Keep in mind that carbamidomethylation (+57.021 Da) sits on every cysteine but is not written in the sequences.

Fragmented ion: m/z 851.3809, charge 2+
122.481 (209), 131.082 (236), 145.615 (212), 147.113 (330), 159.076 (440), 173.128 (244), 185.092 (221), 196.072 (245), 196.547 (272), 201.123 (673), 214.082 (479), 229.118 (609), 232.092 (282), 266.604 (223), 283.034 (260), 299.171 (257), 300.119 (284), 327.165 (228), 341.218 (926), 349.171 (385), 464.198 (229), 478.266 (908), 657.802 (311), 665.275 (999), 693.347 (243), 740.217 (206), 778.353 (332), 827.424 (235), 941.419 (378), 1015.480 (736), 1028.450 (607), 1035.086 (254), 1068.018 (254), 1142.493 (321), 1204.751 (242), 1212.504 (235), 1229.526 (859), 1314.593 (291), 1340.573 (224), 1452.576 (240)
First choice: GSSIQSNSYINSDSDK
Assignment confidence: 0.99
Mods: none
Precursor mass error: -1.0 ppm
Matched intensity: 37%
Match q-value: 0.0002
From protein: UBX domain-containing protein 4 (ubxn4, A0A671VIU3)
Neutral mass: 1700.747 Da
Order not shown by the fragments: G1-S3, I4-Q5, N11-S12, S14-D15
Labelled peaks: y1 147.113, b3-18 214.082, b3 232.092, b4-18 327.165, y3 349.171, y4 464.198, y6 665.275, y7 778.353, y8 941.419, y9 1028.450, y10 1142.493, y11-17 1212.504, y11 1229.526

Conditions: The sample was obtained from Sparus aurata. The proteins were cleaved with trypsin. Measurements were performed with Q Exactive as the instrument.